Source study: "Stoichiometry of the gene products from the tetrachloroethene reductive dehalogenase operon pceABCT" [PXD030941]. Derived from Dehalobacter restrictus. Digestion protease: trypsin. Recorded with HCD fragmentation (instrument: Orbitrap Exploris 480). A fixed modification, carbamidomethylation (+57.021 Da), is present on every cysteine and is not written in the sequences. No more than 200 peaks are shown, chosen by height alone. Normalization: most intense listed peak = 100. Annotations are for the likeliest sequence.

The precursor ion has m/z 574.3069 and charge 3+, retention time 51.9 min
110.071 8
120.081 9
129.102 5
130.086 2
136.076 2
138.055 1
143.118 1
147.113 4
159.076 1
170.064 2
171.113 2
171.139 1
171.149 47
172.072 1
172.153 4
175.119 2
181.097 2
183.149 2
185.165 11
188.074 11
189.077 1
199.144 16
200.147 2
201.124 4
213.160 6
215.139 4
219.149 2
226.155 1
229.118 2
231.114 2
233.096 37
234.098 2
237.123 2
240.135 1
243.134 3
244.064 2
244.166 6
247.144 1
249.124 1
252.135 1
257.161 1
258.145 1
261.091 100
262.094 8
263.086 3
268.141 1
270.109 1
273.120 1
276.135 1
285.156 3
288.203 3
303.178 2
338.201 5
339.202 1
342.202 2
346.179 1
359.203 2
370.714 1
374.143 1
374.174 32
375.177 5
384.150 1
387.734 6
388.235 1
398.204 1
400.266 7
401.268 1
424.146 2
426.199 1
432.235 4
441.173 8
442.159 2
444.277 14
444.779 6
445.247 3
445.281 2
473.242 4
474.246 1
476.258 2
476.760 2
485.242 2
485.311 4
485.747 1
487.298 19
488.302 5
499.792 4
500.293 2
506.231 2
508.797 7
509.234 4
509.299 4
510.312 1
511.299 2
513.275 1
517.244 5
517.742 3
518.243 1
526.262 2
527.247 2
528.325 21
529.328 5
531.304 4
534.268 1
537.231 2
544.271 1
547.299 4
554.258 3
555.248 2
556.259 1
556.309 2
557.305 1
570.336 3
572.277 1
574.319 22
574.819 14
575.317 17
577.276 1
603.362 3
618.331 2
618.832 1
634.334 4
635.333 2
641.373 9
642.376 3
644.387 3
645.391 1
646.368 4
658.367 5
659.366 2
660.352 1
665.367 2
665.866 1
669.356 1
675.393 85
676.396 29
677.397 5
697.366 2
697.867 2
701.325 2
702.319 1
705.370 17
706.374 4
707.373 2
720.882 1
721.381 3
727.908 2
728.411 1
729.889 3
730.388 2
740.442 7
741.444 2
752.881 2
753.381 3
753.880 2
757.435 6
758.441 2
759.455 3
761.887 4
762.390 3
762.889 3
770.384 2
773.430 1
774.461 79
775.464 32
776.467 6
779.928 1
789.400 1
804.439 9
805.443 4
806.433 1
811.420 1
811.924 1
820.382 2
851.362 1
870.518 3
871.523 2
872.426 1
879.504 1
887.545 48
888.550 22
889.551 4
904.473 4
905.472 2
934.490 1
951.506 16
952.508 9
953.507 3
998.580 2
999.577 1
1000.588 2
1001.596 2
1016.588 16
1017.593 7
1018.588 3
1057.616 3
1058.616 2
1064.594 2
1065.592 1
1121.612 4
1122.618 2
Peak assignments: 147.113 -> y1 +K | 487.298 -> y4 +PSR | 634.334 -> y5 +M[Oxidation] | 705.370 -> y6 +A | 804.439 -> y7 +V | 951.506 -> y8 +F | 476.258 -> y8(2+) | 1064.594 -> y9 +L | 1121.612 -> y10 +G | 618.331 -> y11(2+) +N | 697.366 -> y13(2+) +GT | 761.887 -> y14(2+) +E | 811.420 -> y15(2+) +V | 199.144 -> b2 +VV | 129.102 -> y1-18 | 130.086 -> y1-17 | 570.336 -> y5-64 | 641.373 -> y6-64 | 740.442 -> y7-64 | 1000.588 -> y9-64 | 1057.616 -> y10-64 | 665.367 -> y13-64(2+) | 729.889 -> y14-64(2+) | 752.881 -> y14-18(2+) | 753.381 -> b8-17 | 171.149 -> a2 | 120.081 -> imm F | 172.153 -> a2 iso1 | 200.147 -> b2 iso1 | 476.760 -> y8(2+) iso1 | 488.302 -> y4 iso1 | 618.832 -> y11(2+) iso1 | 635.333 -> y5 iso1 | 642.376 -> y6-64 iso1 | 665.866 -> y13-64(2+) iso1 | 697.867 -> y13(2+) iso1 | 706.374 -> y6 iso1 | 707.373 -> y6 iso2 | 730.388 -> y14-64(2+) iso1 | 741.444 -> y7-64 iso1 | 762.390 -> y14(2+) iso1 | 762.889 -> y14(2+) iso2 | 805.443 -> y7 iso1 | 811.924 -> y15(2+) iso1 | 952.508 -> y8 iso1 | 953.507 -> y8 iso2 | 1001.596 -> y9-64 iso1 | 1058.616 -> y10-64 iso1 | 1065.592 -> y9 iso1 | 1122.618 -> y10 iso1
Peptide matches: {"VVEGTNGLFVAM[Oxidation]PSRK": "very high, 99%"}
Formula: C75H125N21O23S | Monoisotopic mass: 1719.8978 Da | Bond coverage: 12 of 15 | Taxon: Dehalobacter restrictus | Order not fixed by the main ion series: G4-T5, P13-R15
Likely also present: MEIVFQRPK/2 at m/z 574.32, with 244.166 -> y2 | 261.091 -> b2 | 374.174 -> b3 | 400.266 -> y3 | 473.242 -> b4 | 528.325 -> y4 | 675.393 -> y5 | 774.461 -> y6 | 887.545 -> y7 | 904.473 -> b7 | 1016.588 -> y8